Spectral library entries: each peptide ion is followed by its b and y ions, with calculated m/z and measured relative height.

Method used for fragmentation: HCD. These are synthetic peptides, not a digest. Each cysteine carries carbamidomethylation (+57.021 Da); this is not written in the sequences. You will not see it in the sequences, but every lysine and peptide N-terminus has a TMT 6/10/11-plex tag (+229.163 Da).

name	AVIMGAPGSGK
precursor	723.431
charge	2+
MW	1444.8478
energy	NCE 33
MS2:
  301.207[34] <b1>
  337.705[3] <y5++>
  376.276[7] <y1>
  400.276[52] <b2>
  433.297[8] <y2>
  513.360[46] <b3>
  520.329[4] <y3>
  577.351[5] <y4>
  644.400[26] <b4>
  674.403[100] <y5>
  701.422[31] <b5>
  745.441[13] <y6>
  772.459[50] <b6>
  802.462[41] <y7>
  926.533[3] <b8>
  933.503[44] <y8>
  1013.565[1] <b9>
  1046.587[29] <y9>
  1070.587[1] <b10>
  1145.655[13] <y10>

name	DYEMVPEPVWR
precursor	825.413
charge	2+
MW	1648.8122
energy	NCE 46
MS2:
  175.119[43] <y1>
  345.197[54] <b1>
  361.198[11] <y2>
  460.267[3] <y3>
  507.265[3] <y8++>
  508.260[25] <b2>
  557.319[30] <y4>
  637.303[100] <b3>
  768.344[53] <b4>
  783.415[7] <y6>
  867.412[15] <b5>
  882.483[2] <y7>
  1013.524[3] <y8>
  1093.507[2] <b7>
  1305.630[3] <y10>

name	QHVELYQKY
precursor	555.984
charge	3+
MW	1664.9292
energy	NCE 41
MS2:
  182.081[2] <y1>
  248.147[22] <b2++>
  297.682[14] <b3++>
  358.229[36] <b1>
  362.203[36] <b4++>
  418.745[5] <b5++>
  495.288[100] <b2>
  539.339[27] <y2>
  594.356[13] <b3>
  667.398[19] <y3>
  723.399[23] <b4>
  830.461[14] <y4>
  836.483[5] <b5>
  943.545[4] <y5>
  1072.588[2] <y6>

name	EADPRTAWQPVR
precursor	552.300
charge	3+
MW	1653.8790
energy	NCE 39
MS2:
  175.119[15] <y1>
  359.213[8] <b1>
  371.240[4] <y3>
  430.250[8] <b2>
  499.299[2] <y4>
  507.286[2] <y8++>
  545.277[78] <b3>
  555.812[100] <y9++>
  685.378[3] <y5>
  756.415[3] <y6>
  857.463[7] <y7>

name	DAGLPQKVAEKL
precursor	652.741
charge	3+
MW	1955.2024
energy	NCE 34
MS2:
  132.102[2] <y1>
  345.197[68] <b1>
  416.234[21] <b2>
  473.256[48] <b3>
  489.360[30] <y2>
  573.387[14] <y6++>
  584.858[61] <b7++>
  586.340[91] <b4>
  618.402[17] <y3>
  634.392[43] <b8++>
  637.416[7] <y7++>
  669.911[19] <b9++>
  683.393[2] <b5>
  685.942[100] <y8++>
  689.440[41] <y4>
  734.432[19] <b10++>
  742.484[5] <y9++>
  770.995[11] <y10++>
  788.508[21] <y5>
  806.514[27] <y11++>
  811.451[5] <b6>
  1370.877[4] <y8>

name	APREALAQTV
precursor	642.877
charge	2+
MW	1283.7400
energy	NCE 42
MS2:
  118.086[39] <y1>
  219.134[72] <y2>
  301.207[100] <b1>
  347.193[4] <y3>
  377.724[38] <b5++>
  398.260[4] <b2>
  434.266[49] <b6++>
  469.785[54] <b7++>
  533.814[82] <b8++>
  554.361[7] <b3>
  584.338[19] <b9++>
  683.404[9] <b4>
  754.441[15] <b5>
  867.525[23] <b6>
  887.495[3] <y8>
  938.562[31] <b7>
  984.547[28] <y9>
  1066.621[12] <b8>

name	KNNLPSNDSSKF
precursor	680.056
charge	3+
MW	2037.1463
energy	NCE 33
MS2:
  166.086[4] <y1>
  294.218[4] <b1++>
  351.239[5] <b2++>
  408.261[76] <b3++>
  464.803[100] <b4++>
  513.329[5] <b5++>
  523.344[7] <y2>
  555.785[16] <y8++>
  556.845[10] <b6++>
  587.428[3] <b1>
  610.376[11] <y3>
  612.327[1] <y9++>
  613.867[12] <b7++>
  671.380[42] <b8++>
  697.408[36] <y4>
  701.471[2] <b2>
  714.896[6] <b9++>
  758.412[2] <b10++>
  812.435[11] <y5>
  815.514[14] <b3>
  926.478[11] <y6>
  928.598[16] <b4>
  1013.510[14] <y7>
  1110.563[57] <y8>
  1223.647[2] <y9>